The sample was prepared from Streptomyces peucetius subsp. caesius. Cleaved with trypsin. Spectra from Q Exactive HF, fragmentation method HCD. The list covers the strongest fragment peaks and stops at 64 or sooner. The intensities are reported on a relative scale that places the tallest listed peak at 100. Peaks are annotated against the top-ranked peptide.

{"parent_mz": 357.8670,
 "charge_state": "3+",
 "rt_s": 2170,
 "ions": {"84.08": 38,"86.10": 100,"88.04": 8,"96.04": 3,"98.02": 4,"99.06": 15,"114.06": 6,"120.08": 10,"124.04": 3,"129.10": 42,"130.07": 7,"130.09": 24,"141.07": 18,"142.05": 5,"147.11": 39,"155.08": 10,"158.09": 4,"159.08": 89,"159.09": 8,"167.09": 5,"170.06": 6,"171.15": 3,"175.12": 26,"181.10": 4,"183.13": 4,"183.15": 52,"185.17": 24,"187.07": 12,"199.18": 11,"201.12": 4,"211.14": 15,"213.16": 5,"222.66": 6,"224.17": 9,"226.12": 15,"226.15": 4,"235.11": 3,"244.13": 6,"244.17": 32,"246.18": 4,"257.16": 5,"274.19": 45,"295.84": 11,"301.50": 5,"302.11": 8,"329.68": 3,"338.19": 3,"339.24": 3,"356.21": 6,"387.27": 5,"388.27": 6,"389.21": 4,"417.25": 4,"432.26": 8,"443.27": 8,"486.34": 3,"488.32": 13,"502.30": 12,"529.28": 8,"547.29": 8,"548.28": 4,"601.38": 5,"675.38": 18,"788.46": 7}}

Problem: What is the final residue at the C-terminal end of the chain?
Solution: Lysine (K).

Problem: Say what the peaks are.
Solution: imm. K-NH3 at 84.08, imm. L/I at 86.10, a1 at 88.04, y1-H2O at 129.10, y1-NH3 at 130.09, y1 at 147.11, a2 at 159.08, imm. W at 159.09, b2 at 187.07, y2 at 246.18, y7^3+ at 295.84, y5-NH3^2+ at 329.68, y5^2+ at 338.19, internal PIK at 339.24, y3 at 432.26, y7^2+ at 443.27, y4-H2O at 529.28, y4 at 547.29, y5 at 675.38, y6 at 788.46

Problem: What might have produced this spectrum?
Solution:
1. DAPIKDWVK, 99%